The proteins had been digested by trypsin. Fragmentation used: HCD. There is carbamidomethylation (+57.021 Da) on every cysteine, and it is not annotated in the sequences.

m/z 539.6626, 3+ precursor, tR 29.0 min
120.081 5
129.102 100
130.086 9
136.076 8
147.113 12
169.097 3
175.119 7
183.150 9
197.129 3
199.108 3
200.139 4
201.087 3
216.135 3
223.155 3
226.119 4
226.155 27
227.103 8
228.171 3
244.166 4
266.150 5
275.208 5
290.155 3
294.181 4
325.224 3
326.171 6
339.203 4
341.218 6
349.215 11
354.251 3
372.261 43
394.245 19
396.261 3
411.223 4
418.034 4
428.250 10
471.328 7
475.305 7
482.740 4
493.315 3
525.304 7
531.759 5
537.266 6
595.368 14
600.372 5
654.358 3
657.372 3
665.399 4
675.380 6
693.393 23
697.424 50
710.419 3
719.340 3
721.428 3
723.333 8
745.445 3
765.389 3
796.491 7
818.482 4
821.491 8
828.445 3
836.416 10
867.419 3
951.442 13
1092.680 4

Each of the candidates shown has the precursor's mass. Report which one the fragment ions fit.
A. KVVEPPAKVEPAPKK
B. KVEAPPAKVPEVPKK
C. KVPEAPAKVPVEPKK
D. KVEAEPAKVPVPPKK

B - KVEAPPAKVPEVPKK.

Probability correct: 99%
Marked peaks:
y1-18	129.102
y1-17	130.086
y1	147.113
int AP	169.097
int VP	197.129
int PE-28	199.108
int AK	200.139
int EA	201.087
int PK	226.155
int PE	227.103
b2	228.171
int APP	266.150
y2	275.208
int KVP	325.224
int VPE	326.171
b3-18	339.203
y6^2	349.215
y3-18	354.251
y3	372.261
int PPAK	394.245
int PAKV	396.261
b4-17	411.223
b4	428.250
y4	471.328
int PPAKV	493.315
b5	525.304
y11^2	595.368
y5	600.372
a7	665.399
b7-18	675.380
b7	693.393
y6	697.424
y7	796.491
b8	821.491
y10	1092.680